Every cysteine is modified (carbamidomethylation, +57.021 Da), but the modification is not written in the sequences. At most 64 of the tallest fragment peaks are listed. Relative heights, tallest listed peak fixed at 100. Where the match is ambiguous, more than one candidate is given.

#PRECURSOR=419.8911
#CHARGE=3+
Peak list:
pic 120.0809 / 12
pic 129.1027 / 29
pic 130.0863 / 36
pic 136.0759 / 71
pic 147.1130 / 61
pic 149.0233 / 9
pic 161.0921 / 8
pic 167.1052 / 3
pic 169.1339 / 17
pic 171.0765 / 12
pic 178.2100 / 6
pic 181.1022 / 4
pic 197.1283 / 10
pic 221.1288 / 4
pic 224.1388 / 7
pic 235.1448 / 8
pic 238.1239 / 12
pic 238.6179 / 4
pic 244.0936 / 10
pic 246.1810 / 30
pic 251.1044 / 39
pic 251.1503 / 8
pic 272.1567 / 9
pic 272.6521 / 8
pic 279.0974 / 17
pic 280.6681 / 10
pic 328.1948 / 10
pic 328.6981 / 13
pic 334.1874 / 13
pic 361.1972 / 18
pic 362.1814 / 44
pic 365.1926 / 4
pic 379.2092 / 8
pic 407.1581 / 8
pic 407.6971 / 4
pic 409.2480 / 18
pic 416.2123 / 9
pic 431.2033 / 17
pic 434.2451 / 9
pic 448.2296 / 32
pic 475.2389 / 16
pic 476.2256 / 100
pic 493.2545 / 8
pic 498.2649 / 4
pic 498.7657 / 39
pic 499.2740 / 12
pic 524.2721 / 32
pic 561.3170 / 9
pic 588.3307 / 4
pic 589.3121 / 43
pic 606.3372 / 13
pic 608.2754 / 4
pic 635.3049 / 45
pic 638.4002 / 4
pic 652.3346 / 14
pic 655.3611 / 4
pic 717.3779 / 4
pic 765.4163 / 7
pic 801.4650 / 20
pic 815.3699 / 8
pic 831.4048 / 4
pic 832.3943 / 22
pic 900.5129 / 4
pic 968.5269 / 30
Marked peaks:
y1 147.1130
y2 246.1810
y3 409.2480
y4 524.2721
y5 652.3346
y6 765.4163
b3 379.2092
b4 493.2545
b5 606.3372
y1-H2O 129.1027
y1-NH3 130.0863
y5-NH3 635.3049
b2-H2O 224.1388
b3-H2O 361.1972
b3-NH3 362.1814
b3-H2O^2 181.1022
b4-H2O 475.2389
b4-NH3 476.2256
b4-H2O^2 238.1239
b4-NH3^2 238.6179
b5-H2O 588.3307
b5-NH3 589.3121
b7-H2O 831.4048
b7-NH3 832.3943
b7-H2O^2 416.2123
internal QD 244.0936
internal DY-CO 251.1044
internal LH 251.1503
internal DY 279.0974
internal LHN 365.1926
internal QDY 407.1581
imm Y 136.0759
Leading candidate: QLHNLQDYVK
Estimated confidence: confident
Could also be: none close
Formula: C56H88N16O17
Monoisotopic mass: 1256.6513 Da
Cleavages seen: 7 of 9
Precursor neutral mass: 1256.651 Da

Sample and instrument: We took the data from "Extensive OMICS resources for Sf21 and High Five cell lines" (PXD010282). Organisms in this study: Spodoptera frugiperda and Trichoplusia ni. Conditions of this sample: strain: High Five; material: cells; extract: tryptic peptides, high pH reversed-phase prefractionated; method: MaxQuant Andromeda peak list, HCD FTMS. Enzymatic digestion was performed using trypsin. Peaks come from MaxQuant's processed lists, in which most multiply charged fragments are given as 1+.